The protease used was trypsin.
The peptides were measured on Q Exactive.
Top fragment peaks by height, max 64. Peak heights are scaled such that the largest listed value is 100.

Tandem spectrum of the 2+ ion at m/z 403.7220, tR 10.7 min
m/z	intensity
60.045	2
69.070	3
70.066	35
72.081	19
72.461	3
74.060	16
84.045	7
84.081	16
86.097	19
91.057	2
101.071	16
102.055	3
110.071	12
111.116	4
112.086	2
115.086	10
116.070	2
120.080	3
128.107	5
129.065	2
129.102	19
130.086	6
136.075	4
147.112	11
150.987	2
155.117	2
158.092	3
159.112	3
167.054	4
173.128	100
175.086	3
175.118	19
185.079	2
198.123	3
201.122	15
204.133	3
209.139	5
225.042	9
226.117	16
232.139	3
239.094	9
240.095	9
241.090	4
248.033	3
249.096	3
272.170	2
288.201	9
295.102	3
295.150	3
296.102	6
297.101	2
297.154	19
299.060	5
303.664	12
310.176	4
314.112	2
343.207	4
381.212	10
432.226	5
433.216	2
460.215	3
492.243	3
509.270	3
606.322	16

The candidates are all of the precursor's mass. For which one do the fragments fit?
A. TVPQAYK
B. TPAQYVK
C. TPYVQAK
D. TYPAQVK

The peptide is TVPQAYK (A). b and y ions matched in the spectrum: 7 for A, 1 for B, 1 for C and 2 for D.

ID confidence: confident, 99%
Peaks accounted for: y1 (147.112), y2 (310.176), y3 (381.212), y4 (509.270), y5 (606.322), y5^2 (303.664), b2 (201.122), y1-H2O (129.102), y1-NH3 (130.086), y4-NH3 (492.243), y5-NH3^2 (295.150), a1 (74.060), a2 (173.128), internal-PQ-CO (198.123), internal-PQ (226.117), internal-PQA (297.154), internal-PQAY (460.215), P immonium (70.066), V immonium (72.081), Q-NH3 immonium (84.045), K-NH3 immonium (84.081), Q immonium (101.071), Y immonium (136.075)